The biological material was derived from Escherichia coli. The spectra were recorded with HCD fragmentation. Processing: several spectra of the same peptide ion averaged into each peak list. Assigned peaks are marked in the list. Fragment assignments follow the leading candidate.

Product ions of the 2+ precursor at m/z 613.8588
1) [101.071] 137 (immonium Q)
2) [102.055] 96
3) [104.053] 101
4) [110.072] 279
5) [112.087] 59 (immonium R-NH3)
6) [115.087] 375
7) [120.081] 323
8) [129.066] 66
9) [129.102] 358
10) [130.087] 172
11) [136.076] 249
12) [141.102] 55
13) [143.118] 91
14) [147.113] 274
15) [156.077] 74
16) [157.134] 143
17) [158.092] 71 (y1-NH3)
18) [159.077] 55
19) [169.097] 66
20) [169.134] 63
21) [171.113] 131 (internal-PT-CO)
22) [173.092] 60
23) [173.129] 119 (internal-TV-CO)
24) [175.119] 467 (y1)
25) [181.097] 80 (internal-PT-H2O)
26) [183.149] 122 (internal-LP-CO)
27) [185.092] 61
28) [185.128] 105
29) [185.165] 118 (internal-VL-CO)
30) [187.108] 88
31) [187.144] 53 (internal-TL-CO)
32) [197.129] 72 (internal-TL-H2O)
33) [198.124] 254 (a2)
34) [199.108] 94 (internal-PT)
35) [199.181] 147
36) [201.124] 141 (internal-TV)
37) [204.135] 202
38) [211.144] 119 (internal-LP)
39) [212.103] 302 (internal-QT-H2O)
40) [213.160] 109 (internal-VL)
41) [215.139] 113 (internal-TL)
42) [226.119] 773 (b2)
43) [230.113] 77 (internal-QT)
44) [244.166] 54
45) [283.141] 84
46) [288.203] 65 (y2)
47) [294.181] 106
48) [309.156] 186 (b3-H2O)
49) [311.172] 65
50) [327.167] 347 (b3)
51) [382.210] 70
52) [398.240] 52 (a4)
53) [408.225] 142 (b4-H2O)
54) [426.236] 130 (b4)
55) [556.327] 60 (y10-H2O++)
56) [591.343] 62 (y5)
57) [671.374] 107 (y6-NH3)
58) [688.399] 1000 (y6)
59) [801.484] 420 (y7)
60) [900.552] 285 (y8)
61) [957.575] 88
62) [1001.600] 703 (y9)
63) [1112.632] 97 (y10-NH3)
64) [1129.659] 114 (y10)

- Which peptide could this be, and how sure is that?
  PQTVLPTTTLR
Confidence: near certain, 99%